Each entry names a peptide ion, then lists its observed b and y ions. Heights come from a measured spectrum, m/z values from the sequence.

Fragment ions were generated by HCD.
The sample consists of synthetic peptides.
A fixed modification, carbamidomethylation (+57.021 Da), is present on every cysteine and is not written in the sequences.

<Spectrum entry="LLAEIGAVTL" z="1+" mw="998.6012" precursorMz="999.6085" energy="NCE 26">
<mzs>227.1754 233.1496 298.2125 332.2180 403.2551 427.2551 460.2766 540.3392 573.3607 597.3607 668.3978 702.4033 767.4662 773.4404 868.5139 886.5244</mzs>
<intensities>7 6 7 2 1 77 5 36 23 27 100 6 93 5 29 1</intensities>
<assignment>"b2" "y2" "b3" "y3" "y4" "b4" "y5" "b5" "y6" "b6" "b7" "y7" "b8" "y8" "b9" "y9"</assignment>
</Spectrum>

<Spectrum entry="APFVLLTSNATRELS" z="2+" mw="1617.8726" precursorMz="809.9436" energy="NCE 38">
<mzs>106.0499 169.0972 316.1656 415.2340 504.2776 528.3181 605.3253 641.4021 676.3624 790.4053 877.4374 978.4850 1091.5691 1204.6532 1303.7216 1400.7533 1450.7900</mzs>
<intensities>1 84 100 49 7 16 10 2 9 16 35 76 69 64 22 1 14</intensities>
<assignment>"y1" "b2" "b3" "b4" "y4" "b5" "y5" "b6" "y6" "y7" "y8" "y9" "y10" "y11" "y12" "b13" "y13"</assignment>
</Spectrum>

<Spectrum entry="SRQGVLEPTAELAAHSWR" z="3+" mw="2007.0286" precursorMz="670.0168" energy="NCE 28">
<mzs>175.1190 244.1404 264.6481 293.1483 328.6668 361.1983 364.1854 372.1990 385.7114 420.7274 434.2378 448.2303 484.7616 485.2487 520.2802 520.7672 528.2889 571.2911 584.8015 585.2892 619.8174 641.3729 656.3263 676.8621 684.3387 712.3806 727.3634 770.4155 780.9101 824.4261 840.4475 867.4683 968.5160 969.4901 1039.5531 1040.5272 1141.5748 1168.5957 1238.6277 1281.6797 1352.7168 1423.7540</mzs>
<intensities>10 4 1 11 9 7 15 2 8 17 8 23 9 10 17 14 16 5 30 54 39 35 55 9 4 2 78 100 6 5 34 2 12 27 13 25 10 32 16 4 4 6</intensities>
<assignment>"y1" "b2" "b5++" "y4++" "y5++" "y2" "y6++" "b3" "b7++" "y7++" "b8++" "y3" "b9++" "y8++" "b10++" "y9++" "b5" "y10++" "b11++" "y4" "y11++" "b6" "y5" "b13++" "y12++" "b14++" "y6" "b7" "b15++" "b16++" "y7" "b8" "b9" "y8" "b10" "y9" "y10" "b11" "y11" "b12" "b13" "b14"</assignment>
</Spectrum>

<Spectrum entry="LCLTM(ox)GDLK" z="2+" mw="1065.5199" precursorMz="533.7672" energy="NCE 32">
<mzs>147.1128 260.1969 274.1220 290.1440 340.6678 375.2238 387.2061 397.2098 432.2453 477.2252 488.2537 579.2807 635.2891 680.3284 692.3106 793.4124 807.3375 953.4431</mzs>
<intensities>12 31 80 2 1 2 6 1 12 23 2 16 1 62 1 100 5 43</intensities>
<assignment>"y1" "y2" "b2" "y5++" "y6++" "y3" "b3" "y7++" "y4" "y8++" "b4" "y5" "b5" "y6" "b6" "y7" "b7" "y8"</assignment>
</Spectrum>

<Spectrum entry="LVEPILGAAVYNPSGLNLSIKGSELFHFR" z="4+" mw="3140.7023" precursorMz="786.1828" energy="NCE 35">
<mzs>175.1190 213.1598 322.1874 342.2024 439.2551 459.2463 468.2403 552.3392 554.3105 560.7985 606.3147 617.3406 660.8566 717.3986 719.3987 774.4201 793.4818 826.4360 848.4413 859.4728 864.5189 902.9888 935.4734 951.5153 992.4948 1008.5367 1120.5898 1233.6738 1320.7059 1433.7899 1547.8329</mzs>
<intensities>70 100 27 22 14 32 10 9 9 15 21 11 10 13 20 21 12 10 14 31 22 29 20 67 74 14 61 17 30 15 12</intensities>
<assignment>"y1" "b2" "y2" "b3" "b4" "y3" "y7++" "b5" "y14+++" "y9++" "y4" "y10++" "y11++" "y12++" "y5" "y13++" "b8" "y23+++" "y6" "y15++" "b9" "y16++" "y7" "y17++" "y8" "y18++" "y9" "y10" "y11" "y12" "y13"</assignment>
</Spectrum>

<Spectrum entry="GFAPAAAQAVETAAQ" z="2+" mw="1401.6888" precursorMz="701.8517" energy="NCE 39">
<mzs>147.0764 205.0972 218.1135 276.1343 289.1506 373.1870 390.1983 444.2242 515.2612 519.2409 586.2984 714.3569 785.3940</mzs>
<intensities>100 35 36 11 3 7 4 6 6 1 4 3 4</intensities>
<assignment>"y1" "b2" "y2" "b3" "y3" "b4" "y4" "b5" "b6" "y5" "b7" "b8" "b9"</assignment>
</Spectrum>

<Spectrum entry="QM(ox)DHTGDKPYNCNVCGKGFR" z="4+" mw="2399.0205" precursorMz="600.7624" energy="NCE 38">
<mzs>175.1190 282.6663 322.1874 362.6816 379.2088 412.2158 491.2238 507.3038 549.2526 564.3253 591.2716 606.2740 652.2722 687.8057 724.3559 736.3321 823.4243 937.4672 1097.4979 1211.5408</mzs>
<intensities>30 7 6 16 59 8 13 13 12 73 5 21 5 23 100 36 22 19 7 14</intensities>
<assignment>"y1" "y5++" "y2" "y6++" "y3" "y7++" "y12+++" "y4" "y9++" "y5" "y15+++" "y10++" "b11++" "y11++" "y6" "y12++" "y7" "y8" "y9" "y10"</assignment>
</Spectrum>

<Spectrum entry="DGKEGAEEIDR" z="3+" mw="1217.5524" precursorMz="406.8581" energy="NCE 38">
<mzs>173.0557 175.1190 202.1186 290.1459 301.1506 403.2299 430.1932 487.2147 523.7593 532.2725 558.2518 661.3151 687.2944 789.3737 918.4163</mzs>
<intensities>5 100 3 72 4 67 7 13 1 47 13 11 3 5 4</intensities>
<assignment>"b2" "y1" "y3++" "y2" "b3" "y3" "b4" "b5" "y9++" "y4" "b6" "y5" "b7" "y7" "y8"</assignment>
</Spectrum>

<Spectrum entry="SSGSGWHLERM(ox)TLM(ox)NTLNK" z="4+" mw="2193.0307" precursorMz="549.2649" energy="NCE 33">
<mzs>147.1128 175.0713 232.0928 261.1557 350.1459 374.2398 475.2875 544.9447 549.2701 606.9712 625.9783 654.9890 673.9962 683.3157 691.8420 703.0068 736.3658 748.3840 816.9135 950.4976</mzs>
<intensities>57 55 5 59 5 6 4 11 100 4 12 14 48 6 13 15 14 28 30 5</intensities>
<assignment>"y1" "b2" "b3" "y2" "b7++" "y3" "y4" "y13+++" "y9++" "y14+++" "y15+++" "y16+++" "y17+++" "b18+++" "y11++" "y18+++" "y6" "y12++" "y13++" "y8"</assignment>
</Spectrum>

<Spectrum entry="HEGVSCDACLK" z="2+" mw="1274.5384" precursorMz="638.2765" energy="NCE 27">
<mzs>147.1128 260.1969 267.1088 324.1302 420.2275 423.1987 427.1808 428.6663 491.2646 508.6817 510.2307 569.7470 606.2916 670.2614 766.3222 785.2883 853.3542 856.3254 952.4227 1009.4442 1016.3560 1129.4401 1138.4867</mzs>
<intensities>13 11 91 6 8 25 1 5 26 2 5 5 4 2 7 21 35 10 5 100 17 13 43</intensities>
<assignment>"y1" "y2" "b2" "b3" "y3" "b4" "y7++" "b8++" "y4" "b9++" "b5" "y10++" "y5" "b6" "y6" "b7" "y7" "b8" "y8" "y9" "b9" "b10" "y10"</assignment>
</Spectrum>

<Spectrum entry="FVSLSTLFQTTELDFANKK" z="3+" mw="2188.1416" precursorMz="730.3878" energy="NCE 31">
<mzs>147.1128 247.1441 275.2078 334.1761 389.2507 460.2878 607.3562 647.8355 721.3698 722.3832 777.9117 828.4356 835.4672 871.9516 928.4937 964.5098 972.0096 1021.5439 1022.0253 1065.5575 1166.6052 1294.6637 1441.7322 1655.8639</mzs>
<intensities>8 46 3 18 4 7 14 3 24 15 16 20 8 45 12 10 100 9 4 16 24 16 22 4</intensities>
<assignment>"y1" "b2" "y2" "b3" "y3" "y4" "y5" "y11++" "y12++" "y6" "y13++" "y14++" "y7" "y15++" "y16++" "y8" "y17++" "y18++" "b18++" "y9" "y10" "y11" "y12" "y14"</assignment>
</Spectrum>

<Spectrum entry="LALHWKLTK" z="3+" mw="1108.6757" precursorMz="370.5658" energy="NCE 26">
<mzs>147.1128 185.1284 218.1394 248.1605 338.2130 361.2445 375.2265 406.7425 435.2714 463.2845 482.2924 489.3395 498.8031 675.4188 749.4457 812.4777</mzs>
<intensities>13 12 1 11 2 11 1 88 2 43 1 9 100 41 5 15</intensities>
<assignment>"y1" "b2" "b4++" "y2" "y5++" "y3" "b6++" "y6++" "b4" "y7++" "b8++" "y4" "y8++" "y5" "b6" "y6"</assignment>
</Spectrum>

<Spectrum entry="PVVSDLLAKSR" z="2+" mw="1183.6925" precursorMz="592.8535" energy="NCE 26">
<mzs>175.1190 197.1284 262.1510 296.1969 383.2289 390.2459 401.7427 445.2587 461.2831 462.2816 494.7929 498.2558 544.3271 574.3671 611.3399 687.4512 724.4240 795.4611 802.4781 889.5101 923.5560 988.5786 1010.5881 1087.6470</mzs>
<intensities>7 100 11 39 9 10 2 5 27 2 79 18 25 24 11 21 6 4 20 74 2 99 2 10</intensities>
<assignment>"y1" "b2" "y2" "b3" "b4" "y3" "y7++" "y8++" "y4" "b9++" "y9++" "b5" "y10++" "y5" "b6" "y6" "b7" "b8" "y7" "y8" "b9" "y9" "b10" "y10"</assignment>
</Spectrum>

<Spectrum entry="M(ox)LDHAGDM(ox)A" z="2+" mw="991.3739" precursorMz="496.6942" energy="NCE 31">
<mzs>237.0903 261.1267 352.1173 376.1537 378.6527 423.1765 452.1704 480.1759 513.2126 584.2497 641.2712 732.2617 756.2981 845.3458 903.3335</mzs>
<intensities>11 11 3 10 43 3 6 3 8 9 8 9 100 4 5</intensities>
<assignment>"y2" "b2" "y3" "b3" "b7++" "y8++" "b8++" "y5" "b4" "b5" "b6" "y7" "b7" "y8" "b8"</assignment>
</Spectrum>